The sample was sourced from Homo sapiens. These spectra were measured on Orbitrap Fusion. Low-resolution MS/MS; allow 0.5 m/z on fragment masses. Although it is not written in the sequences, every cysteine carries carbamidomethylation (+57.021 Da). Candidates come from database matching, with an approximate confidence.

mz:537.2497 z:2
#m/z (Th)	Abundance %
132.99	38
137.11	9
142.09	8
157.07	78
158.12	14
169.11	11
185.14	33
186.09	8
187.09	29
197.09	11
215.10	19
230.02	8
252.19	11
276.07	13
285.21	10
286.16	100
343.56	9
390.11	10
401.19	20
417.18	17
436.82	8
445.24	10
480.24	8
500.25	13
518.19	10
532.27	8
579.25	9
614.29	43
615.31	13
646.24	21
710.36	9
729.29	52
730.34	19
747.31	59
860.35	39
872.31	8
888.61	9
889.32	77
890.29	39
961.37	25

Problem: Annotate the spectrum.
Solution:
ion	m/z
a2	157.07
y1 or b2	185.14
y2	286.16
y3	401.19
y7++	445.24
y4	500.25
y5	614.29
y5 iso1	615.31
y6	729.29
y6 iso1	730.34
b8-NH3 or y7-NH3	872.31
y7	889.32
y7 iso1	890.29

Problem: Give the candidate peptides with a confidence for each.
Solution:
1) ALCDNVDTR(+10) [almost certain]

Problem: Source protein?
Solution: Cysteine--tRNA ligase, cytoplasmic (CARS1, P49589), residues 504 to 512.

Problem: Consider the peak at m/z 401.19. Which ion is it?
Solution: The ion at m/z 401.19 is y3, corresponding to the last 3 residues (DTR), charge 1+.